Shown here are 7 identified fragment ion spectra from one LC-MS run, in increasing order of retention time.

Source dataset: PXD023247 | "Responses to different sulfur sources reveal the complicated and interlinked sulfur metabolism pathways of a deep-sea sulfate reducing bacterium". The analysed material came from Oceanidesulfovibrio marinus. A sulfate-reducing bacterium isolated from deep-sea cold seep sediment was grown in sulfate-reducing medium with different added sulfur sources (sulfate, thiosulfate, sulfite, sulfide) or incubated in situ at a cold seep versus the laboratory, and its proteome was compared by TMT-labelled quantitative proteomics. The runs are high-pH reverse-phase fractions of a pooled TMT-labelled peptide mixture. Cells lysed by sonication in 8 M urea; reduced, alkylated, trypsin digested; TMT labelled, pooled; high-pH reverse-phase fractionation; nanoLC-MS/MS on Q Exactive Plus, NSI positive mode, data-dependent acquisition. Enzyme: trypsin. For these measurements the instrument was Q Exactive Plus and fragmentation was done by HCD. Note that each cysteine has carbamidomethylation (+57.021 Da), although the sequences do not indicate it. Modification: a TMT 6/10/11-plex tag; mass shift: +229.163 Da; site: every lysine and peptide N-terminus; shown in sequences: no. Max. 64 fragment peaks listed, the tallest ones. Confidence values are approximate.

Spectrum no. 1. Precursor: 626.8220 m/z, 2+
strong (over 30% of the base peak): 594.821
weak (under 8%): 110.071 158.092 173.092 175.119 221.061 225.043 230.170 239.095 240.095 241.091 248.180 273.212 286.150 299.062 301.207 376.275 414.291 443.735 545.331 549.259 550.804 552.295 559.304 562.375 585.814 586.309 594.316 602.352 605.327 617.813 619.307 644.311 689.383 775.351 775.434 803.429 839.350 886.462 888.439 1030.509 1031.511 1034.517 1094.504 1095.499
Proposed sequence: ALMGSNM[Oxidation]QR (confidence 0.90)
Precursor mass error: +2.2 ppm
Cleavages seen: 7 of 8
Interpreted peaks:
175.12: y1
839.35: y7
301.21: b1
414.29: b2
545.33: b3
602.35: b4
689.38: b5
803.43: b6
158.09: y1-NH3
286.15: y2-NH3
644.31: y6-CH4SO
775.35: y7-CH4SO
888.44: y8-CH4SO
886.46: b7-CH4SO
273.21: a1
775.43: a6
594.82: prec-CH4SO 2+
617.81: prec-H2O 2+
230.17: whole tag

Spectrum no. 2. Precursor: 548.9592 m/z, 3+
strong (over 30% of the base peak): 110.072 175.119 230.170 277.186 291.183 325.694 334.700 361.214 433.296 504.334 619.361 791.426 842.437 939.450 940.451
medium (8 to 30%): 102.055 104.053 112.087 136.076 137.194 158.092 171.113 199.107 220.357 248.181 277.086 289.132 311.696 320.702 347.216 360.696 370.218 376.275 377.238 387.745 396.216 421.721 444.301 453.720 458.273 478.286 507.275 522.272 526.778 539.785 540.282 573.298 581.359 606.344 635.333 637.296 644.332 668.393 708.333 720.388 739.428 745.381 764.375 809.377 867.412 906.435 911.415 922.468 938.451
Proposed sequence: LTHSAPTADLSM[Oxidation]R (confidence 0.99)
Precursor mass error: +3.3 ppm
Cleavages seen: 9 of 12
Interpreted peaks:
175.12: y1
522.27: y4
637.30: y5
708.33: y6
809.38: y7
906.44: y8
453.72: y8 2+
444.30: b2
581.36: b3
291.18: b3 2+
668.39: b4
334.70: b4 2+
739.43: b5
370.22: b5 2+
158.09: y1-NH3
458.27: y4-CH4SO
573.30: y5-CH4SO
644.33: y6-CH4SO
745.38: y7-CH4SO
842.44: y8-CH4SO
421.72: y8-CH4SO 2+
325.69: b4-H2O 2+
361.21: b5-H2O 2+
171.11: int(PT-CO)
199.11: int(PT)
104.05: imm M
110.07: imm H
112.09: imm R-NH3
230.17: whole tag
Further peaks fit a co-eluting peptide: FTQNAMR (2+), giving b2 478.29, b3 606.34, b4 720.39, b5 791.43, b6 922.47

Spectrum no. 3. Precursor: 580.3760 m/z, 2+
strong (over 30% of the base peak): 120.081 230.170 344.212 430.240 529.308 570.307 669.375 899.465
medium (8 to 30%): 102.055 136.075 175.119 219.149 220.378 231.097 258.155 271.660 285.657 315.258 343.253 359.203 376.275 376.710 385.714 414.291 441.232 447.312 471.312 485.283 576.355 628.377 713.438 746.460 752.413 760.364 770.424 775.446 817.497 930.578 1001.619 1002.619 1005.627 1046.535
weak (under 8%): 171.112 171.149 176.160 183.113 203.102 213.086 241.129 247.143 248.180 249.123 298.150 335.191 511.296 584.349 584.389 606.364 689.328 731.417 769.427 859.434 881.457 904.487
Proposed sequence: LAGIEAK (confidence 0.99)
Precursor mass error: -0.3 ppm
Cleavages seen: 6 of 6
Interpreted peaks:
376.28: y1
447.31: y2
576.36: y3
746.46: y5
817.50: y6
343.25: b1
414.29: b2
471.31: b3
713.44: b5
315.26: a1
102.06: imm E
230.17: whole tag

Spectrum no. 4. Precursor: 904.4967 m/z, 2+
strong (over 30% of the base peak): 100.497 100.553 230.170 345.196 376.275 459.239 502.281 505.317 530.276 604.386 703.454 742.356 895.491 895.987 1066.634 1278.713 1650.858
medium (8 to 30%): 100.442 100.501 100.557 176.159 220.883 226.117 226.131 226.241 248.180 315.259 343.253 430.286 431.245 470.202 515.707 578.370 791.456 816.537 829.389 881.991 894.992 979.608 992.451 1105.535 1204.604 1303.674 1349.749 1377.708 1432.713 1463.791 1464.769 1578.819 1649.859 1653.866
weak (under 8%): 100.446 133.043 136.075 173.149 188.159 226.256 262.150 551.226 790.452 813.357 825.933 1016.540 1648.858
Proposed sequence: DNAPDSYIVVEK (confidence 0.99)
Precursor mass error: +1.1 ppm
Cleavages seen: 10 of 11
Interpreted peaks:
376.28: y1
505.32: y2
604.39: y3
703.45: y4
816.54: y5
979.61: y6
1066.63: y7
1278.71: y9
1349.75: y10
1463.79: y11
345.20: b1
459.24: b2
530.28: b3
742.36: b5
829.39: b6
992.45: b7
1105.54: b8
1204.60: b9
1303.67: b10
1432.71: b11
431.25: a2
502.28: a3
895.49: prec-H2O 2+
895.99: prec-NH3 2+
136.08: imm Y
230.17: whole tag

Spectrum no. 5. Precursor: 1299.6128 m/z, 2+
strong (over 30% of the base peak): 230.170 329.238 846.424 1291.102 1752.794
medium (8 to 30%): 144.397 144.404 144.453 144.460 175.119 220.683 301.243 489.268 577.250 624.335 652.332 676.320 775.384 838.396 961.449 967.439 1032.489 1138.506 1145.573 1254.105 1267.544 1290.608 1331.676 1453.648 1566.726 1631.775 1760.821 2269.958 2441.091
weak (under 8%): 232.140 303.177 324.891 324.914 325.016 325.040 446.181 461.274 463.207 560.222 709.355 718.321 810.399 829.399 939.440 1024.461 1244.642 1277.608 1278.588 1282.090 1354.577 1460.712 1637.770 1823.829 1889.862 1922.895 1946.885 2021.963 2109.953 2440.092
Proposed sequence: VCYGEEGNESVIADAVVNCAGR (confidence 0.99)
Precursor mass error: +2.2 ppm
Cleavages seen: 21 of 21
Interpreted peaks:
175.12: y1
232.14: y2
303.18: y3
463.21: y4
577.25: y5
676.32: y6
775.38: y7
846.42: y8
961.45: y9
1032.49: y10
1145.57: y11
1244.64: y12
1331.68: y13
1460.71: y14
1631.78: y16
1760.82: y17
1889.86: y18
1946.89: y19
2109.95: y20
329.24: b1
489.27: b2
652.33: b3
709.36: b4
838.40: b5
967.44: b6
1024.46: b7
1138.51: b8
1267.54: b9
1354.58: b10
1453.65: b11
1566.73: b12
1637.77: b13
1752.79: b14
1823.83: b15
1922.90: b16
2021.96: b17
446.18: y4-NH3
560.22: y5-NH3
829.40: y8-NH3
301.24: a1
461.27: a2
624.34: a3
810.40: a5
939.44: a6
1290.61: prec-H2O 2+
1291.10: prec-NH3 2+
230.17: whole tag

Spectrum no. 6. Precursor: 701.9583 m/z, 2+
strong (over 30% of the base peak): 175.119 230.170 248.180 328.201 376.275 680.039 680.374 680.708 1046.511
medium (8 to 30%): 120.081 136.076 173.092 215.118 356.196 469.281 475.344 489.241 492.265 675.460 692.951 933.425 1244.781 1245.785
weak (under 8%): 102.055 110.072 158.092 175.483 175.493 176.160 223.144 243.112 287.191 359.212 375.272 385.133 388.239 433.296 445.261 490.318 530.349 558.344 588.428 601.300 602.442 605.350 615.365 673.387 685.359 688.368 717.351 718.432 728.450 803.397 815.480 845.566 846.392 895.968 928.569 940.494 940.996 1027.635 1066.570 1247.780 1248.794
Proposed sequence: GTGLGLSIVK (confidence 0.90)
Precursor mass error: +4.2 ppm
Cleavages seen: 9 of 9
Interpreted peaks:
376.28: y1
475.34: y2
588.43: y3
675.46: y4
845.57: y6
287.19: b1
388.24: b2
445.26: b3
558.34: b4
615.37: b5
728.45: b6
815.48: b7
928.57: b8
1027.64: b9
530.35: a4
692.95: prec-H2O 2+
230.17: whole tag

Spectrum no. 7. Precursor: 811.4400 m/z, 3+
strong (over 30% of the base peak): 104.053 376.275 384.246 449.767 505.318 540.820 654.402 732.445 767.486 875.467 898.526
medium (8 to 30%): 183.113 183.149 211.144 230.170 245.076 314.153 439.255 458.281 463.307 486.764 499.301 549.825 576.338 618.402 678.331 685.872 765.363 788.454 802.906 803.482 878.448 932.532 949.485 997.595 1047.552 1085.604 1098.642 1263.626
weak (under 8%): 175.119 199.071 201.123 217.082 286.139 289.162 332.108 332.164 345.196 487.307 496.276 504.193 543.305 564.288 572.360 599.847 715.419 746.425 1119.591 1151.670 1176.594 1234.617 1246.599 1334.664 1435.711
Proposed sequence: DIPVIMVTASEDEANLEK (confidence 0.99)
Precursor mass error: +2.5 ppm
Cleavages seen: 16 of 17
Interpreted peaks:
376.28: y1
505.32: y2
618.40: y3
732.45: y4
803.48: y5
932.53: y6
1047.55: y7
1176.59: y8
1263.63: y9
1334.66: y10
1435.71: y11
345.20: b1
458.28: b2
654.40: b4
767.49: b5
898.53: b6
997.60: b7
1098.64: b8
487.31: y2-H2O
715.42: y4-NH3
1246.60: y9-NH3
1151.67: b9-H2O
183.11: int(VT-H2O)
183.15: int(IP-CO)
199.07: int(SE-H2O)
201.12: int(VT)
211.14: int(IP)
217.08: int(SE)
245.08: int(ED)
314.15: int(MVT-H2O)
332.11: int(SED)
332.16: int(MVT)
104.05: imm M
230.17: whole tag